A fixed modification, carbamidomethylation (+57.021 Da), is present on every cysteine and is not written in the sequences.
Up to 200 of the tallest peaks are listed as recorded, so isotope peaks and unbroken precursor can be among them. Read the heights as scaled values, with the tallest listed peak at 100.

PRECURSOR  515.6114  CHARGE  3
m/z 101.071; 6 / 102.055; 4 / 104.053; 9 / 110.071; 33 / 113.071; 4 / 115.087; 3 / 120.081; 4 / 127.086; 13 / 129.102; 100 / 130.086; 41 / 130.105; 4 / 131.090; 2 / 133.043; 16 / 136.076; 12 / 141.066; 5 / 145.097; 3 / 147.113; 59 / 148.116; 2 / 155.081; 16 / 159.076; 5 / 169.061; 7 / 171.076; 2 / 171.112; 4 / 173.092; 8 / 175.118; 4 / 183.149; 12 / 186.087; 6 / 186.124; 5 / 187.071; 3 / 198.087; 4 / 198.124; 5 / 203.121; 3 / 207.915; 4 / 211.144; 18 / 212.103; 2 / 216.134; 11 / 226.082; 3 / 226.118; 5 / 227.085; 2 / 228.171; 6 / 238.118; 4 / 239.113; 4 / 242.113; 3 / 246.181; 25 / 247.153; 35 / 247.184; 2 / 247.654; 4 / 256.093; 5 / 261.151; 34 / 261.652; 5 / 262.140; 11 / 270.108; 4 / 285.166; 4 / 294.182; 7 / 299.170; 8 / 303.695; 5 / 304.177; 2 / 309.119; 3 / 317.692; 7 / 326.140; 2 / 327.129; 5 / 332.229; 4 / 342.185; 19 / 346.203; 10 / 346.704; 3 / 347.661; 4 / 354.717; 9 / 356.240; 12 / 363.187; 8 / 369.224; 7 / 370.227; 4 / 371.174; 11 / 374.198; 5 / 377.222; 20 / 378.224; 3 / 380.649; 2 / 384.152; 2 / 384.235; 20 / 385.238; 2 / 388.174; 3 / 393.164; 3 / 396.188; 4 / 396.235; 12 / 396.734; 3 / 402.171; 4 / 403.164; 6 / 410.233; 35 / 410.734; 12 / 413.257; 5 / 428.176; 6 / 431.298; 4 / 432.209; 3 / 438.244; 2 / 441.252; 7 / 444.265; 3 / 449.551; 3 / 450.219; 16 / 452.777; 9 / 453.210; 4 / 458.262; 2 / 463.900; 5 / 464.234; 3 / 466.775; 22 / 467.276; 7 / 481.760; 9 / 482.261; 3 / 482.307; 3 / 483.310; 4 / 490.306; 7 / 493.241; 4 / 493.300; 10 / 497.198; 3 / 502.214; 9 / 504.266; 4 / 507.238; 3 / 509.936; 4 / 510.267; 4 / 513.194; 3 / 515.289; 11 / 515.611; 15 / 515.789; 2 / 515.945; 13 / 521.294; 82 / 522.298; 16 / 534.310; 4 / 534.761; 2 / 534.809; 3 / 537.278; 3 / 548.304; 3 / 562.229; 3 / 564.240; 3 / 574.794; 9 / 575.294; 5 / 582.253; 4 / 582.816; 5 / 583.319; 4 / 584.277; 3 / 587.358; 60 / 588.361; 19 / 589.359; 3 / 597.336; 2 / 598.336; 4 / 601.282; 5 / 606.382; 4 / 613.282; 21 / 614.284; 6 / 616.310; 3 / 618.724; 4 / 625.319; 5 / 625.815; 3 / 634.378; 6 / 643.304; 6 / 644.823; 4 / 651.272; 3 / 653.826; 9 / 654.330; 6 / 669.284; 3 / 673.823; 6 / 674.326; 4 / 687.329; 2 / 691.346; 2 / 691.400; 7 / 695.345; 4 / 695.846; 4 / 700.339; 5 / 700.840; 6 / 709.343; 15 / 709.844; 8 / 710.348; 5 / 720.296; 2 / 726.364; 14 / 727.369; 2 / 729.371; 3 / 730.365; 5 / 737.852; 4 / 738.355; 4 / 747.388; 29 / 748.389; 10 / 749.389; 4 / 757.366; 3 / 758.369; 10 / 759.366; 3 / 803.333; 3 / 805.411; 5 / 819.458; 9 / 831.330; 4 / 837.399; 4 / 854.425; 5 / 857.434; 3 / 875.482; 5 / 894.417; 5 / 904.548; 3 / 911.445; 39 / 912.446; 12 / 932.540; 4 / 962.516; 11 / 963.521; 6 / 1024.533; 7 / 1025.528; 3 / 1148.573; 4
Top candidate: RQVHIGQLYSTDK
Assignment confidence: 0.99
Calculated monoisotopic mass: 1543.8107 Da; Precursor mass error: +1.1 ppm; Share of listed intensity explained: 49%; Bonds covered: 11 of 12; Residues whose order the peaks leave open: R1-Q2
Peak labels: 147.113 (y1), 262.140 (y2), 363.187 (y3), 450.219 (y4), 613.282 (y5), 726.364 (y6), 854.425 (y7), 911.445 (y8), 1024.533 (y9), 285.166 (b2), 384.235 (b3), 521.294 (b4), 261.151 (b4++), 634.378 (b5), 317.692 (b5++), 691.400 (b6), 346.203 (b6++), 819.458 (b7), 410.233 (b7++), 932.540 (b8), 466.775 (b8++), 548.304 (b9++), 129.102 (y1-H2O), 130.086 (y1-NH3), 173.092 (y3-H2O++), 432.209 (y4-H2O), 709.343 (y6-NH3), 837.399 (y7-NH3), 894.417 (y8-NH3), 504.266 (b4-NH3), 458.262 (b8-NH3++), 582.816 (b10-H2O++), 691.346 (b12-NH3++), 356.240 (a3), 493.300 (a4), 606.382 (a5), 904.548 (a8), 509.936 (parent-NH3+++), 515.611 (parent+++), 171.112 (int IG), 186.087 (int GQ), 299.170 (int IGQ), 101.071 (imm Q), 110.071 (imm H), 136.076 (imm Y), 130.105 (y1-H2O isotope), 131.090 (y1-NH3 isotope), 148.116 (y1 isotope), 261.652 (b4++ isotope), 346.704 (b6++ isotope), 385.238 (b3 isotope), 410.734 (b7++ isotope), 467.276 (b8++ isotope), 510.267 (parent-NH3+++ isotope), 515.945 (parent+++ isotope), 522.298 (b4 isotope), 583.319 (b10-H2O++ isotope), 614.284 (y5 isotope), 710.348 (y6-NH3 isotope), 727.369 (y6 isotope), 912.446 (y8 isotope), 1025.528 (y9 isotope)
Further peaks fit a co-eluting peptide: TAVCDIPPR, 2+, precursor 514.76. Ions: 175.118 (y1), 369.224 (y3), 482.307 (y4), 597.336 (y5), 757.366 (y6)

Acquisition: Organism of origin: Homo sapiens. Sample conditions: material: right atrium biopsy; clinical group: mitral valve regurgitation; fraction: 6. The proteins had been digested by trypsin. Fragmentation by HCD; spectra measured on Q Exactive.